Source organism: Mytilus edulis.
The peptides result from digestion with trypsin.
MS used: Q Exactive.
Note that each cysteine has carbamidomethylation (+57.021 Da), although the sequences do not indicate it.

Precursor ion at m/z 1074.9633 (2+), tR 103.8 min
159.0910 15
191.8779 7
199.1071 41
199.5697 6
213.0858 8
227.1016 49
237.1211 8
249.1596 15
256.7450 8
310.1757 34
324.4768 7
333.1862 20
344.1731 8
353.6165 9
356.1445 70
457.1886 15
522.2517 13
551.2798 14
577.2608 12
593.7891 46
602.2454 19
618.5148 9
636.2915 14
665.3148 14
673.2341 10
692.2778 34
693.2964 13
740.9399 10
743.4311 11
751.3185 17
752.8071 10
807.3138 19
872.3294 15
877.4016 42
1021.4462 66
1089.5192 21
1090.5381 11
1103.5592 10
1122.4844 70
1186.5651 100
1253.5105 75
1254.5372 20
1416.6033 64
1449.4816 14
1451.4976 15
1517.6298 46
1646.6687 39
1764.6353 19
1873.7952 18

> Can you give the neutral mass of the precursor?
Result 2147.912 Da; calc: (m/z − 1.00728) × 2.

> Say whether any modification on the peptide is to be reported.
No reportable modification.

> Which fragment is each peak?
333.1862  y3 +TGR
577.2608  y5 +ED
692.2778  y6 +D
807.3138  y7 +D
1021.4462  y9 +TL
1122.4844  y10 +T
1253.5105  y11 +M
1416.6033  y12 +Y
1517.6298  y13 +T
1646.6687  y14 +E
249.1596  a2
356.1445  int PEE
457.1886  int PEET

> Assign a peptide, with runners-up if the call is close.
1) YLPEETYMTTLDDEDTGR, probability 99%

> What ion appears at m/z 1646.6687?
That peak, m/z 1646.6687, is y14: the last 14 residues (ETYMTTLDDEDTGR), charge 1+.

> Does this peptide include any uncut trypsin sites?
None.